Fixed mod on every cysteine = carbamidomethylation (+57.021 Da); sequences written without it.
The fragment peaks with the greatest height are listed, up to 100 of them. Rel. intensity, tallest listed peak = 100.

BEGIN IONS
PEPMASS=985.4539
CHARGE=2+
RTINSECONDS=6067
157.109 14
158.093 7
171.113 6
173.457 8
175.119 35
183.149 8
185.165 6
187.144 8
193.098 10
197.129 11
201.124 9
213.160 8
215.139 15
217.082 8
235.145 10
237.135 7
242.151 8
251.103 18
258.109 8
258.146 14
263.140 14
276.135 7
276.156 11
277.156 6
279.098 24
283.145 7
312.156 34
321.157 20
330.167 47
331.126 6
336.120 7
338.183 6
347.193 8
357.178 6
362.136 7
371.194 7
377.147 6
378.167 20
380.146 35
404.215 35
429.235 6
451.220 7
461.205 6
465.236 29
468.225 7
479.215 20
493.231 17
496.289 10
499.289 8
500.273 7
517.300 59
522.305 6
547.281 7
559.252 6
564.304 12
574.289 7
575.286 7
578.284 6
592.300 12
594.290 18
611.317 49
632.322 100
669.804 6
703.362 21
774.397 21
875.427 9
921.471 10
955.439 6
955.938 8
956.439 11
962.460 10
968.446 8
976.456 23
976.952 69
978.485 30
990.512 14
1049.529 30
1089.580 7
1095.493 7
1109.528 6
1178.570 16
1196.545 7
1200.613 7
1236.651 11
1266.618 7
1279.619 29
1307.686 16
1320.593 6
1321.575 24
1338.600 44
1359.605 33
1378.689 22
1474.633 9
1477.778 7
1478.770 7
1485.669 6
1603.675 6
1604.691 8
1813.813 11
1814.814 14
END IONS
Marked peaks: y4 = 632.32 | precursor-NH3++ = 976.95 | b5 = 611.32 | b11 = 1338.60 | internal DYT = 380.15 | y1 = 175.12 | y10 = 1359.61 | b11-NH3 = 1321.58 | precursor-H2O++ = 976.46 | y2-NH3 = 321.16 | b5-NH3 = 594.29 | y1-H2O = 157.11 | y14 M+1 = 1814.81 | y14 = 1813.81 | b4 = 496.29 | b8 = 962.46 | y11 = 1474.63 | b7 = 875.43 | y12 M+1 = 1604.69 | y1-NH3 = 158.09 | y8 = 1095.49 | internal DYT-H2O = 362.14 | b2-NH3 = 237.14 | y3-NH3 = 468.23 | y9 = 1196.55 | b12 = 1485.67 | b9 = 1109.53 | b11-H2O = 1320.59 | y12 = 1603.68 | b11++ = 669.80 | y2 = 338.18 | internal FND = 377.15
Top candidate: RPIEDYTSFNDFFYR
Confidence: 0.99
Formula: C92H124N22O27
Error: -3.7 ppm
Bond coverage: 12 of 14
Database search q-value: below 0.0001
Protein: Phosphatidylserine decarboxylase proenzyme (psd, D5RBZ9)
Position in protein: 105-119
Species: Fusobacterium nucleatum
Residues whose order the peaks leave open: P2-I3, N10-D11
Probable co-eluting peptide: GYDSAGIAFVTDSGIQIEK, charge 2, m/z 985.98; its peaks: y2 = 276.16 | b3 = 336.12 | y4 = 517.30 | y9 = 990.51 | y10 = 1089.58 | y11 = 1236.65 | y12 = 1307.69

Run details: Organism(s): Fusobacterium nucleatum subsp. nucleatum ATCC 23726. Recorded for this sample: strain: ATCC 23726; material: cells; genome: NZ_CP028109.1. Peptides were produced with trypsin as the protease. Acquisition details: instrument Orbitrap Fusion, fragmentation HCD.